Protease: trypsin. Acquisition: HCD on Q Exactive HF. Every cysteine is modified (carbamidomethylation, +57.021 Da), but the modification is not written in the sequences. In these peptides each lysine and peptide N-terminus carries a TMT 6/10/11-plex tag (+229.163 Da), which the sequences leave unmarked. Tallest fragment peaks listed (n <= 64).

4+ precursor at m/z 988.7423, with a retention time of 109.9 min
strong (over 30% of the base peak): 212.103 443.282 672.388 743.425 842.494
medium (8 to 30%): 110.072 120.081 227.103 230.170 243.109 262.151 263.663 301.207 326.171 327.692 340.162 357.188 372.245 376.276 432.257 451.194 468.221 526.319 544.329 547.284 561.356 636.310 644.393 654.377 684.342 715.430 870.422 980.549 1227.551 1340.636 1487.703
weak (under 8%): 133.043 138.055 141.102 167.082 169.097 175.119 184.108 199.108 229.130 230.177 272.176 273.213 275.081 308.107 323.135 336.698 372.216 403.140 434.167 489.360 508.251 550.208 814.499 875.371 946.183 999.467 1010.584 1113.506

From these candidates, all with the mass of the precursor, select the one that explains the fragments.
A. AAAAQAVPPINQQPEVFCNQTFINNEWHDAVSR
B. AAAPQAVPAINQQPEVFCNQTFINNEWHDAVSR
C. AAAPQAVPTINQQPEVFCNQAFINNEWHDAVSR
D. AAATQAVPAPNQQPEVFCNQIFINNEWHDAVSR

Choice D (AAATQAVPAPNQQPEVFCNQIFINNEWHDAVSR). b and y ions matched: 14 for A, 14 for B, 14 for C and 19 for D.

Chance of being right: 0.99
Labelled peaks: 743.425: b(6), 672.388: b(5), 842.494: b(7), 443.282: b(3), 212.103: int. PN, 544.329: b(4), 340.162: int. PNQ, 432.257: y(4), 230.170: tag ion, 526.319: b(4)-H2O, 372.245: b(2), 227.103: int. PE, 468.221: int. PNQQ, 120.081: imm F, 1227.551: y(10), 1487.703: y(12), 684.342: y(6), 654.377: b(5)-H2O, 644.393: a(5), 870.422: y(7), 326.171: int. PEV, 715.430: a(6), 301.207: b(1), 547.284: y(5), 1340.636: y(11), 243.109: int. NQ, 636.310: int. PAPNQQ, 262.151: y(2), 110.072: imm H, 175.119: y(1), 169.097: int. PA, 1010.584: b(9), 814.499: a(7), 141.102: int. PA-CO, 199.108: int. PE-CO, 999.467: y(8), 308.107: int. FC, 1113.506: y(9), 403.140: int. CNQ, 275.081: int. CN, 184.108: int. PN-CO, 133.043: imm C(cam), 273.213: a(1), 508.251: int. PAPNQ, 550.208: int. FCNQ